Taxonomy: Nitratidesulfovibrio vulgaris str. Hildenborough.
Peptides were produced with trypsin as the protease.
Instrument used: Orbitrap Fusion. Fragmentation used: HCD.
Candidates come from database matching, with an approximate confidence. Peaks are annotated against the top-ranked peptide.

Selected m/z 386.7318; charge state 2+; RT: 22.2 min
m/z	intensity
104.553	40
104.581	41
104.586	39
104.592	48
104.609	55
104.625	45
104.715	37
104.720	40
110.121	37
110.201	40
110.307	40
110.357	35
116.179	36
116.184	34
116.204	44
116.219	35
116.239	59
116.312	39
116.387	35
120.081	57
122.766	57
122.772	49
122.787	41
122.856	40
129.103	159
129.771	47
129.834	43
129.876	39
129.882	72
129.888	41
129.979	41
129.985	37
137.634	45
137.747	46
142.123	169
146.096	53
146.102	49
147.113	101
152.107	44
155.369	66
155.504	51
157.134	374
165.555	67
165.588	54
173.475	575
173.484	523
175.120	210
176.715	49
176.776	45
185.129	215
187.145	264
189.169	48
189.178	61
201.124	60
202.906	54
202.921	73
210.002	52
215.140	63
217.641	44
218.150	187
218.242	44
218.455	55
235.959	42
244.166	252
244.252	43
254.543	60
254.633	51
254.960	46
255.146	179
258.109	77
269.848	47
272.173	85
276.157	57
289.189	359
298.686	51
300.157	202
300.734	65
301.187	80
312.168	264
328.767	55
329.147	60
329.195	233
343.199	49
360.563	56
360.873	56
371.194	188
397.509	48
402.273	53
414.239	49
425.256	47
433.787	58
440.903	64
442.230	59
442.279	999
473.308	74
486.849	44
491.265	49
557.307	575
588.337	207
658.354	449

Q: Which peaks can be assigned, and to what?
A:
y1	147.113
y2	218.150
y3	289.189
y4	402.273
y5	473.308
y6	588.337
b2	185.129
b3	300.157
b4	371.194
y1-18	129.103
y2-17	201.124
a2	157.134
a4	343.199

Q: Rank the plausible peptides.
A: LADAIAAK
Confidence: very strong
Could also be: none close
Likely interfering peptide: ITDIGPR/2 at m/z 386.22, with y1 175.120, b2 215.140, y2 272.173, y3 329.195, y4 442.279, y5 557.307, y6 658.354